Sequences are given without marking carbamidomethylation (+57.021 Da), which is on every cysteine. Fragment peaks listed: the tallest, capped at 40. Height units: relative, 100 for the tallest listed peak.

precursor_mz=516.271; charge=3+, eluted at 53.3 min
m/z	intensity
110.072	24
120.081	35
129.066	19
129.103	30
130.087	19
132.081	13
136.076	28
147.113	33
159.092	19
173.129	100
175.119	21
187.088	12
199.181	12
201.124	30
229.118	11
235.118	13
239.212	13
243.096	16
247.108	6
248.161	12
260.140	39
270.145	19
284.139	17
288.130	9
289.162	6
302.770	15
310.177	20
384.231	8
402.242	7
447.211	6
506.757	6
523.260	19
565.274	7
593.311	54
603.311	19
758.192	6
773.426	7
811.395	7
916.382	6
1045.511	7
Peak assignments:
  110.07 imm(H)
  120.08 imm(F)
  129.10 y(1)-H2O
  130.09 y(1)-NH3
  147.11 y(1)
  173.13 a(2)
  201.12 b(2)
  523.26 y(9)++
  811.40 y(7)
  1045.51 y(9)
Putative peptide: SLTSLPHTDFVMAK
How sure: probable
Modified residues: none | Molecular formula: C69H111N17O21S | Monoisotopic mass: 1545.7861 Da | Neutral mass: 1545.791 Da

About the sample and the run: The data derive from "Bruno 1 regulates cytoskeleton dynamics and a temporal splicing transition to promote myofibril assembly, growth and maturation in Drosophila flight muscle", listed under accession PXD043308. Origin (species): Drosophila melanogaster. Sample conditions: material: flight muscle. Digested with trypsin. Instrument: Q Exactive HF; fragmentation: HCD.